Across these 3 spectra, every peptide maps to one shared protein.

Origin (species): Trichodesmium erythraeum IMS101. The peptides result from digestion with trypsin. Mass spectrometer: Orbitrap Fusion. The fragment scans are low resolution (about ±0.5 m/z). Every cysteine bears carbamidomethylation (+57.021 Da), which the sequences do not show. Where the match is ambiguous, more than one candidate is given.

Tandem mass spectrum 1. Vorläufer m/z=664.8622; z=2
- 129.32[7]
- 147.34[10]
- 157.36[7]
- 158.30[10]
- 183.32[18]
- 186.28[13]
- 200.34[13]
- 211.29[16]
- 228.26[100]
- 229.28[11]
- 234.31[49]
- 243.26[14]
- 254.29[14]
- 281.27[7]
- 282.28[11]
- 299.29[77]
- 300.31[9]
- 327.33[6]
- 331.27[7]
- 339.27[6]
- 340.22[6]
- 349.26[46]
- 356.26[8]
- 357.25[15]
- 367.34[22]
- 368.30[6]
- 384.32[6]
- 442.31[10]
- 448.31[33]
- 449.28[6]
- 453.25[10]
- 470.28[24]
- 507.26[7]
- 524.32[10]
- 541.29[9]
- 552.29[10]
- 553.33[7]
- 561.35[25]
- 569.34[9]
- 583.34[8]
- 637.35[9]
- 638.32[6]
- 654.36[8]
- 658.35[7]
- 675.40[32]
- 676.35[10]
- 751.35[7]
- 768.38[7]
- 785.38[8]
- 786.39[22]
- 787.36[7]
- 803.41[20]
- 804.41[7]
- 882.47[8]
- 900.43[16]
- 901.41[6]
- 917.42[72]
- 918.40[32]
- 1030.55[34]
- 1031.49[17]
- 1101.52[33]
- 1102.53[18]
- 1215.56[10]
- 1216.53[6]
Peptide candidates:
  INALNQNLVDSK	99%
Peak annotations: 147.34 (y1), 200.34 (a2), 211.29 (b2-NH3), 228.26 (b2), 234.31 (y2), 281.27 (b3-H2O), 282.28 (b3-NH3), 299.29 (b3), 331.27 (y3-H2O), 349.26 (y3), 384.32 (a4), 448.31 (y4), 449.28 (y4 isotope), 561.35 (y5), 637.35 (b6-NH3), 654.36 (b6), 658.35 (y6-NH3), 675.40 (y6), 676.35 (y6 isotope), 751.35 (b7-NH3), 768.38 (b7), 785.38 (y7-H2O), 786.39 (y7-NH3), 787.36 (y7-NH3 isotope), 803.41 (y7), 804.41 (y7 isotope), 900.43 (y8-NH3), 901.41 (y8-NH3 isotope), 917.42 (y8), 918.40 (y8 isotope), 1030.55 (y9), 1031.49 (y9 isotope), 1101.52 (y10), 1102.53 (y10 isotope), 1215.56 (y11), 1216.53 (y11 isotope)

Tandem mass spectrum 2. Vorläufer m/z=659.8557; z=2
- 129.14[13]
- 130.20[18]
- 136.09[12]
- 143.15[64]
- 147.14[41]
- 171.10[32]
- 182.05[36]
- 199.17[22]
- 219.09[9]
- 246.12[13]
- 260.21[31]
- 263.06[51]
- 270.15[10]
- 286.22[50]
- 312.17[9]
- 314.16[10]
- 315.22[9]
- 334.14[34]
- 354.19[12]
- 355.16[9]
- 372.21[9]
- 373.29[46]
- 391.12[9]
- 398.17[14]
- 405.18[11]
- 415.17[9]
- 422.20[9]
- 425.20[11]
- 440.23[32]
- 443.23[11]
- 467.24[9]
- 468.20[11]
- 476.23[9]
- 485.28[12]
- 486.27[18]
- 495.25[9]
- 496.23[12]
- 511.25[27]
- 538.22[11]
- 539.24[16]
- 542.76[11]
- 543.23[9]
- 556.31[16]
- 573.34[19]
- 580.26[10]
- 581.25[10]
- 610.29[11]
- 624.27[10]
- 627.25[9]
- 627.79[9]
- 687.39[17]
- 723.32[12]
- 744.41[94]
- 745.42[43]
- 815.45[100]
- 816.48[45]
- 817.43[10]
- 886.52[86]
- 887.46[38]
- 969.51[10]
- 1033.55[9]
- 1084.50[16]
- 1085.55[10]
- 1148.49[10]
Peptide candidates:
  GIDM[+15.9949]AAGNSILIK	99%
Peak annotations: 129.14 (y1-H2O), 143.15 (a2), 147.14 (y1), 171.10 (b2), 260.21 (y2), 286.22 (b3), 373.29 (y3), 405.18 (a4), 415.17 (b4-H2O), 476.23 (a5), 486.27 (y4 or b5-H2O), 556.31 (y5-NH3), 573.34 (y5), 687.39 (y6), 744.41 (y7), 745.42 (y7 isotope), 815.45 (y8), 816.48 (y8 isotope), 886.52 (y9), 887.46 (y9 isotope), 1033.55 (y10), 1148.49 (y11)

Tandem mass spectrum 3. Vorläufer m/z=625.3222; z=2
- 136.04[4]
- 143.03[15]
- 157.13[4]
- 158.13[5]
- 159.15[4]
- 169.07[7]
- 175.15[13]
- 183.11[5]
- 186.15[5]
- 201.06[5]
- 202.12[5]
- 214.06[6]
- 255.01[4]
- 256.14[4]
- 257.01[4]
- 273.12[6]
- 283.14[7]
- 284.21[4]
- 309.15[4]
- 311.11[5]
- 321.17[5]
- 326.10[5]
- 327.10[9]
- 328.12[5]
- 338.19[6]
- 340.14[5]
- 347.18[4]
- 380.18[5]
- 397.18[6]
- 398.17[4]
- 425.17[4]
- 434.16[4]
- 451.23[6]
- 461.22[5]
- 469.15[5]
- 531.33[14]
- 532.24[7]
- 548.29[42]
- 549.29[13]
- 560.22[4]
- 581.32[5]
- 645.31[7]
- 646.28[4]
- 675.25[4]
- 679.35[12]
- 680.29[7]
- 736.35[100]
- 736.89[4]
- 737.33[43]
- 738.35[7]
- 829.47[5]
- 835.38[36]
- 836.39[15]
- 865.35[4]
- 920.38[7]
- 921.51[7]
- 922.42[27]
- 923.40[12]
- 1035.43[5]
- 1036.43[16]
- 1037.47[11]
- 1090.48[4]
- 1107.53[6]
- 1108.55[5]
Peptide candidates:
  AAANSVGMPLYR	99%
Peak annotations: 136.04 (Y immonium), 143.03 (b2), 157.13 (y1-H2O), 158.13 (y1-NH3), 175.15 (y1), 186.15 (a3), 214.06 (b3), 311.11 (b4-NH3), 321.17 (y2-NH3), 328.12 (b4), 338.19 (y2), 397.18 (b5-H2O), 434.16 (y3-NH3), 451.23 (y3), 531.33 (y4-NH3), 532.24 (y4-NH3 isotope), 548.29 (y4), 549.29 (y4 isotope), 679.35 (y5), 736.35 (y6), 835.38 (y7), 836.39 (y7 isotope), 922.42 (y8), 923.40 (y8 isotope), 1036.43 (y9), 1037.47 (y9 isotope), 1090.48 (y10-NH3), 1107.53 (y10), 1108.55 (y10 isotope)

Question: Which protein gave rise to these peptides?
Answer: Enolase (eno, Q110V4).

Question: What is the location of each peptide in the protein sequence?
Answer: INALNQNLVDSK (83-94), AAANSVGMPLYR (122-133), GIDMAAGNSILIK (324-336).

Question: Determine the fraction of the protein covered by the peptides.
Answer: 37 of 428 amino acid residues (9%).